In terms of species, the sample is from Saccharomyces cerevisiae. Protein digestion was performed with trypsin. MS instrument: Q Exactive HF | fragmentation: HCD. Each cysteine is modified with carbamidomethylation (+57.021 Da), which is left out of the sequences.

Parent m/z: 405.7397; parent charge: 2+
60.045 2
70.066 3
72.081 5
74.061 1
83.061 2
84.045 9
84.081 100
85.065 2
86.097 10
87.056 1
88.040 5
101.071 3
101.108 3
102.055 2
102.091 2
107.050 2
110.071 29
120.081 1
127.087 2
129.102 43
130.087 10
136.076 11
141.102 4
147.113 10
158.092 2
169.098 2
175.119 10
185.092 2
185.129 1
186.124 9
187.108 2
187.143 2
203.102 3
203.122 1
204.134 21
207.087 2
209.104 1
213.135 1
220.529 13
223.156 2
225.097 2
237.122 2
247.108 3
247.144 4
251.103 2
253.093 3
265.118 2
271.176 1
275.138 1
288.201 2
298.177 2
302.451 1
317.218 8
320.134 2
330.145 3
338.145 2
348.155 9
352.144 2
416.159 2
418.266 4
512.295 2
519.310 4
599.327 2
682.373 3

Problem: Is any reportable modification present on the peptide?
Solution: No.

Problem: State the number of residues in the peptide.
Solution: 7 amino acid residues.

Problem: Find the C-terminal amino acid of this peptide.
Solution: That is lysine (K).

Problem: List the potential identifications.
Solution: KYTTLGK - 99%

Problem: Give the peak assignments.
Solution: 84.081 -> imm K-NH3, 129.102 -> y1-H2O, 204.134 -> y2, 136.076 -> imm Y, 147.113 -> y1, 130.087 -> y1-NH3, 86.097 -> imm L/I, 186.124 -> y2-H2O, 317.218 -> y3, 418.266 -> y4, 519.310 -> y5, 682.373 -> y6, 101.108 -> a1, 187.108 -> y2-NH3, 74.061 -> imm T, 275.138 -> b2-NH3

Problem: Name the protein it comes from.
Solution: Large ribosomal subunit protein uL13A (RPL16A, P26784), residues 134 to 140; it is shared, with other genes numbering 1.

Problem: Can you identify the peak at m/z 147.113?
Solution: At m/z 147.113 the ion is y1, which denotes the last residue (K), charge 1+.